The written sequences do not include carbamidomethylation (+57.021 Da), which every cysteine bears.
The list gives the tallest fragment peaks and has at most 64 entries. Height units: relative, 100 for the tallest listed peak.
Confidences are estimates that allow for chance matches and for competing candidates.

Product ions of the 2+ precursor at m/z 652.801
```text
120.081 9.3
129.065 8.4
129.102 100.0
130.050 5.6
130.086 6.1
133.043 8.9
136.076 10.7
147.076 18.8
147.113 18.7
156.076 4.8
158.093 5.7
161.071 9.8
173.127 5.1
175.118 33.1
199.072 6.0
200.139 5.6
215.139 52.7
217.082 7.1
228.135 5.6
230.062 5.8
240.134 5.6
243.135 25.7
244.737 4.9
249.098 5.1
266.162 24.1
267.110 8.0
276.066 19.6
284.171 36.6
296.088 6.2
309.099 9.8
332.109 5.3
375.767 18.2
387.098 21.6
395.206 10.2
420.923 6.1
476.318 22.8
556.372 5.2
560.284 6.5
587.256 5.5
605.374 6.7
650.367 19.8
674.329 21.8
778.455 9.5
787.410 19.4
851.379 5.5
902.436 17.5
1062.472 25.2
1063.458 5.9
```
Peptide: IECDINFEHK [0.99]
Observed mass: 1303.587 Da
Peak annotations: y1 = 147.113, y2 = 284.171, y4 = 560.284, y5 = 674.329, y6 = 787.410, y7 = 902.436, y8 = 1062.472, b2 = 243.135, y1-H2O = 129.102, y1-NH3 = 130.086, y2-H2O = 266.162, y3-H2O = 395.206, y9-H2O²⁺ = 587.256, a2 = 215.139, Imm-F = 120.081, Imm-C(cam) = 133.043

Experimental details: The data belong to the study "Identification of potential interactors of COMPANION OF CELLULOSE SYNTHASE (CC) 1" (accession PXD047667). Taxon: Arabidopsis thaliana. Experimental condition: material: seedlings; time: 10 days growth; medium: liquid half-strength Murashige and Skoog with 1% sucrose; extract: microsomal fraction, anti-GFP immunoprecipitation. The peptides result from digestion with trypsin. MS instrument: Q Exactive HF | fragmentation: HCD.